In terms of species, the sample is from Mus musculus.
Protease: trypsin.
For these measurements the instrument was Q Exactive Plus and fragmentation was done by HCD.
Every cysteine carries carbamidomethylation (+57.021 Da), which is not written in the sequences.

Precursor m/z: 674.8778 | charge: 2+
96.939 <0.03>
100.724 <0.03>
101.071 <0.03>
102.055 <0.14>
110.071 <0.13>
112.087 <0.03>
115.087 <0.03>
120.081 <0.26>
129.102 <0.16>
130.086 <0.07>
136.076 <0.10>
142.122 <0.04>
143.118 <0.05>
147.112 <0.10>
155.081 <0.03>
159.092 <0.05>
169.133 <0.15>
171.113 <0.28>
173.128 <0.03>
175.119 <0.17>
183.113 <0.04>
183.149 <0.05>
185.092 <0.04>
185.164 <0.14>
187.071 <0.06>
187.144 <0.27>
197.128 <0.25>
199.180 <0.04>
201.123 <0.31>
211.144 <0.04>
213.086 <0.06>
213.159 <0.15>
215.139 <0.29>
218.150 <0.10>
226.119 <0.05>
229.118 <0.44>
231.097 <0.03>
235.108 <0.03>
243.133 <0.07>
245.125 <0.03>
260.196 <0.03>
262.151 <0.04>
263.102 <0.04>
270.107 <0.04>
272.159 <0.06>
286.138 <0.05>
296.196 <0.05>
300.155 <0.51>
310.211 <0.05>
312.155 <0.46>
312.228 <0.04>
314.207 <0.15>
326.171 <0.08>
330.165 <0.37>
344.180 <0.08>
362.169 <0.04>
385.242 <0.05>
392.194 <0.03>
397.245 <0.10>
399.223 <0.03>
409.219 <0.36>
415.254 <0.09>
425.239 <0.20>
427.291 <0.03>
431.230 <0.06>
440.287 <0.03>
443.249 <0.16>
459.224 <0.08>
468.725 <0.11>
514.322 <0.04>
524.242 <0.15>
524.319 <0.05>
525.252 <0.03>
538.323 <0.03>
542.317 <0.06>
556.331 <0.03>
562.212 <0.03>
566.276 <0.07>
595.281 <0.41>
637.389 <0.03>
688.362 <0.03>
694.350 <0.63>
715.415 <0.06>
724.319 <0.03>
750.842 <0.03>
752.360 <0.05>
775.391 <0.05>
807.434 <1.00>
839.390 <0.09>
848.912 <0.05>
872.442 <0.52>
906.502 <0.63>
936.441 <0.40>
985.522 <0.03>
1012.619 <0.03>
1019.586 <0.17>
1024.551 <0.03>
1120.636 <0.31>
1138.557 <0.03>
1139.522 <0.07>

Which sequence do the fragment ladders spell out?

Converting the precursor at m/z 674.8778 (2+) to neutral mass gives 1347.741 Da.

With water plus a proton (19.018) as the starting point, the y ladder from the C-terminus reads:
y1 175.119: +156.101 = R
y2 262.151: +87.032 = S
y3 409.219: +147.068 = F
y4 524.242: +115.023 = D
y5 595.281: +71.039 = A
y6 694.350: +99.069 = V
y7 807.434: +113.084 = L/I
y8 906.502: +99.068 = V
y9 1019.586: +113.084 = L/I
y10 1120.636: +101.050 = T
From: last y ion; to: whole peptide (MH+); difference: 228.11 = a gap that fits D + L/I, or E + V, or M + P (order open)

b ladder from the N-terminus, baseline proton = 1.007:
b2 229.118: +228.111 = a gap that fits D + L/I, or E + V, or M + P (order open)
b3 330.165: +101.047 = T
b4 443.249: +113.084 = L/I
b5 542.317: +99.068 = V

So far the sequence reads [gap 228.111]TLVLVADFSR, with masses in place of the unread parts. L stands for leucine or isoleucine, which have the same mass.

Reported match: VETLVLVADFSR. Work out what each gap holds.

Gap 228.111 -> VE (228.111)
Whole peptide: calculated 1347.740 Da, measured 1347.741.

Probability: 0.99
Fragment annotation: y_1 (175.12) | y_2 (262.15) | y_3 (409.22) | y_4 (524.24) | y_5 (595.28) | y_6 (694.35) | y_7 (807.43) | y_8 (906.50) | y_9 (1019.59) | y_10 (1120.64) | b_2 (229.12) | b_3 (330.17) | b_4 (443.25) | b_5 (542.32) | y_2-NH3 (245.13) | y_3-NH3 (392.19) | b_3-H2O (312.16) | b_4-H2O (425.24) | b_6-H2O (637.39) | a_2 (201.12) | a_4 (415.25) | a_5 (514.32) | internal VA-CO (143.12) | internal VA (171.11) | internal LV-CO (185.16) | internal AD (187.07) | internal TL-CO (187.14) | internal TL-H2O (197.13) | internal ET-H2O (213.09) | internal LV (213.16) | internal TL (215.14) | internal ET (231.10) | internal FS (235.11) | internal DF (263.10) | internal VAD (286.14) | internal TLV-H2O (296.20) | internal VLV (312.23) | internal TLV (314.21) | internal ETL-H2O (326.17) | internal ETL (344.18) | internal LVAD (399.22) | internal TLVL (427.29) | immonium E (102.06) | immonium R-NH3 (112.09) | immonium F (120.08)